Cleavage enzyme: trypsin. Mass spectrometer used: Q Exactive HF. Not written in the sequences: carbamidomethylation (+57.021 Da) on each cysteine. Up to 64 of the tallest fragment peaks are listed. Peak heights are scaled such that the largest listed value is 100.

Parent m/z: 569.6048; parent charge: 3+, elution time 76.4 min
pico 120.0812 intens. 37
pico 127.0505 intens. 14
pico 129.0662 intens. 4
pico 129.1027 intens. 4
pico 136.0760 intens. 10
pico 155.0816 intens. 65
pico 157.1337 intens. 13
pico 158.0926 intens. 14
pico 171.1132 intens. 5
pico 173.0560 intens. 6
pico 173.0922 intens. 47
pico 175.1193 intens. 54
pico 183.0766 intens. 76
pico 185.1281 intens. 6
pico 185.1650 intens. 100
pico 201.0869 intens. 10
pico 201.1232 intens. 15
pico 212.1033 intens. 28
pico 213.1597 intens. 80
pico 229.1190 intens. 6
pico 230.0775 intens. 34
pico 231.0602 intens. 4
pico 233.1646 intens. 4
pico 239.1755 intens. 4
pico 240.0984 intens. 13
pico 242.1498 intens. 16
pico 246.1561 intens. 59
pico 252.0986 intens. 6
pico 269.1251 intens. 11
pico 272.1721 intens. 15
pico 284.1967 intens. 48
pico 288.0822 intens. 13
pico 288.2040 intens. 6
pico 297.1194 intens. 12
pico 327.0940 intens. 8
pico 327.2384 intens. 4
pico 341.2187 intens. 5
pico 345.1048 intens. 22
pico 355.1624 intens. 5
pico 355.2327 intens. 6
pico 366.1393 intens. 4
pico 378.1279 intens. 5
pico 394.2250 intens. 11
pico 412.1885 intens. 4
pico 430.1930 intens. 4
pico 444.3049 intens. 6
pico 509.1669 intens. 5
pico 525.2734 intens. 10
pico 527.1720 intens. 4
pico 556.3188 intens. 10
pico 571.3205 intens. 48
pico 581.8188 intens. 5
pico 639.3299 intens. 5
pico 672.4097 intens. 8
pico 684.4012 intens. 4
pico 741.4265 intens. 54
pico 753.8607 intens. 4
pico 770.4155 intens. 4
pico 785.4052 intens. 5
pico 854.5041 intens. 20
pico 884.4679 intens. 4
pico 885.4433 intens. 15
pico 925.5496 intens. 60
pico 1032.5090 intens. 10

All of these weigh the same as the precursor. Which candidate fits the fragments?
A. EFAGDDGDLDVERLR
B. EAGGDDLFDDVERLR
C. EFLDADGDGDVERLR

B. Compare the matched b and y ions: 5 for A, 10 for B and 5 for C.

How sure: 0.99
Peaks accounted for: imm(F) = 120.0812, y1-NH3 = 158.0926, a2 = 173.0922, y1 = 175.1193, b2-H2O = 183.0766, b2 = 201.0869, int GGD = 230.0775, b3-H2O = 240.0984, int GDD = 288.0822, y2 = 288.2040, b4-H2O = 297.1194, int GGDD = 345.1048, int FDD = 378.1279, y6^2+ = 394.2250, y3 = 444.3049, y8^2+ = 525.2734, b6-H2O = 527.1720, y4-NH3 = 556.3188, y9^2+ = 581.8188, y10^2+ = 639.3299, y5 = 672.4097, y13^2+ = 753.8607, y6-NH3 = 770.4155, y7-H2O = 884.4679, y7-NH3 = 885.4433, y8-NH3 = 1032.5090
Likely also present: IVALGLPIDAR (2+, m/z 569.35): b2 = 213.1597, y2 = 246.1561, b3 = 284.1967, y5 = 571.3205, y6 = 684.4012, y7 = 741.4265, y9 = 925.5496